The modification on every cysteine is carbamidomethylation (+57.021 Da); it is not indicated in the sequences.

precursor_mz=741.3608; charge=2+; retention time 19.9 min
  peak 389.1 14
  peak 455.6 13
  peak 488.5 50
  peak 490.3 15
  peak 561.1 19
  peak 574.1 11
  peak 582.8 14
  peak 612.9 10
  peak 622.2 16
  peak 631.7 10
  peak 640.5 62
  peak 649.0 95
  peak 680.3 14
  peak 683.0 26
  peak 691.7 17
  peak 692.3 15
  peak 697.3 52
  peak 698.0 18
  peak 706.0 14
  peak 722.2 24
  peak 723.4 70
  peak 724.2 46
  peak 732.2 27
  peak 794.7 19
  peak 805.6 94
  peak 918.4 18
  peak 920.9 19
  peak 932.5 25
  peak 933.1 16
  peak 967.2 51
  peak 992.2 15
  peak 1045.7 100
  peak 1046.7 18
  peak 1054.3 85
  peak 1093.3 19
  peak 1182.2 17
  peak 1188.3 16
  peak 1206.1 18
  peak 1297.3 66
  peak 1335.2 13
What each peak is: y3 (389.1), y4 (490.3), y5 (561.1), y6 (724.2), y8 (967.2), y9 (1054.3), y10 (1182.2), y11 (1297.3), y11^2 (649.0), b9 (992.2), b10 (1093.3), b11 (1206.1), b12 (1335.2), y10-H2O^2 (582.8), b11-H2O (1188.3), y12^2 or y6-H2O (706.0), prec-H2O^2 (732.2)
Rank 1: AIDQSNEYATIEK - 99%
Chemical formula: C63H100N16O25
Error: +1.7 ppm
Share of listed intensity explained: 43%
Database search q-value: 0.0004
From protein: DNA translocase FtsK (C8U37_10727, A0A2T5ILK2)
Residues: 357-369
Protein's organism: Trichococcus patagoniensis
Measured neutral mass: 1480.707 Da
Order not shown by the fragments: A1-I2, N6-E7

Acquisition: Sample source (organism): Trichococcus patagoniensis. The sample: strain: DSM 18806T; material: cells; treatment: growth at 30 °C; extract: French press lysate, in-gel tryptic digest; fraction: gel slice a. The enzyme used for digestion was trypsin. Run on LTQ Orbitrap, fragmented with CID. Low-resolution MS/MS; allow 0.5 m/z on fragment masses.